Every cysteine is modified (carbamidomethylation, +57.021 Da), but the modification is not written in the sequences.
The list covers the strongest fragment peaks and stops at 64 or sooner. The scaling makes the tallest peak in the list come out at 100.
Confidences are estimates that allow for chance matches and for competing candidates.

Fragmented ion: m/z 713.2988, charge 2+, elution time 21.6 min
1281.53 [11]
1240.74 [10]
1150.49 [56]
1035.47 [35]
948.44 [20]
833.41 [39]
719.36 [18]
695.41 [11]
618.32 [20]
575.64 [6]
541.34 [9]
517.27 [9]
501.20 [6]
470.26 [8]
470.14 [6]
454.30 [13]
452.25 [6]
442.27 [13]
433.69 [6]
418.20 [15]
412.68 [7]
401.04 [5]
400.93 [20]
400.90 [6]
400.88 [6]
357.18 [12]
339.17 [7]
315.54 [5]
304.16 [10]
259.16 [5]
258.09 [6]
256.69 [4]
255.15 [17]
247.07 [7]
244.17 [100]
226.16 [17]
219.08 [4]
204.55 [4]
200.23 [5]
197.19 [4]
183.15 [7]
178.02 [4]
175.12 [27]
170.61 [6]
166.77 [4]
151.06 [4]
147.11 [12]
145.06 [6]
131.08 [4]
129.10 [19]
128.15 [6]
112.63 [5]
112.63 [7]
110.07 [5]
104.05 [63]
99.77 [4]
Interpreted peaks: 175.12 y1 | 304.16 y2 | 418.20 y3 | 517.27 y4 | 618.32 y5 | 719.36 y6 | 833.41 y7 | 948.44 y8 | 1035.47 y9 | 1150.49 y10 | 1281.53 y11 | 145.06 b2 | 258.09 b3-H2O | 219.08 internal SM | 247.07 internal MD | 104.05 M immonium
Leading candidate: GSMDSN(+0.98)NTTVNER
How sure: 98%
Modified residues: deamidation on N6
Formula: C53H88N18O26S
Theoretical neutral mass: 1424.5838 Da
Error: -0.5 ppm
Matched intensity: 46%
Cleavages seen: 11 of 12
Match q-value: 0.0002
Taxon: Schistosoma mansoni
Neutral mass: 1424.583 Da
Residues the ladder does not order: G1-S2

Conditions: The sample was taken from Schistosoma mansoni. Conditions of this sample: material: esophageal fragment; time: adult, 45 days after mouse infection. Proteins were proteolysed with trypsin.